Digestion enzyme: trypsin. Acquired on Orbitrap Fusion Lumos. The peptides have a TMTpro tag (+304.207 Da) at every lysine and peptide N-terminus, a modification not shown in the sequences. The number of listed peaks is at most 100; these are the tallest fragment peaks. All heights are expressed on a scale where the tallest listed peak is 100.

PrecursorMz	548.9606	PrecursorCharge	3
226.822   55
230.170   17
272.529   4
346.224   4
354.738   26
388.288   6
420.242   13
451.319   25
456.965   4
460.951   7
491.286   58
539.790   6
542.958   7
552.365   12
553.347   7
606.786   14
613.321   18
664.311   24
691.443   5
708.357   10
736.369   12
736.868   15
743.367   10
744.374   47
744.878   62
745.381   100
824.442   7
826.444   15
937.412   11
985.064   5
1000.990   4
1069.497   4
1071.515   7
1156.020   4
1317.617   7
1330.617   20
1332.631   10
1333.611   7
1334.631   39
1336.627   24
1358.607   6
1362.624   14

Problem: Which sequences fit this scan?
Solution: DEDGTDRTK
P(correct): 99%
Other possibilities: none

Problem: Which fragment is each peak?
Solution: y3-17^2 at 346.224, y3^2 at 354.738, b1 at 420.242, y1 at 451.319, y6^2 at 491.286, y7-18^2 at 539.790, precursor-18^3 at 542.958, y2 at 552.365, y8^2 at 613.321, b3 at 664.311, y3-17 at 691.443, b6 at 937.412

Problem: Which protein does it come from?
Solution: Uncharacterized protein (Bd1789, Q6MM55), residues 184 to 192.

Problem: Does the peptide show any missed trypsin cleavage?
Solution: 1, after R7.

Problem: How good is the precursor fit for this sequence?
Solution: Referenced to the computed m/z of 548.9610, the error is -0.7 ppm.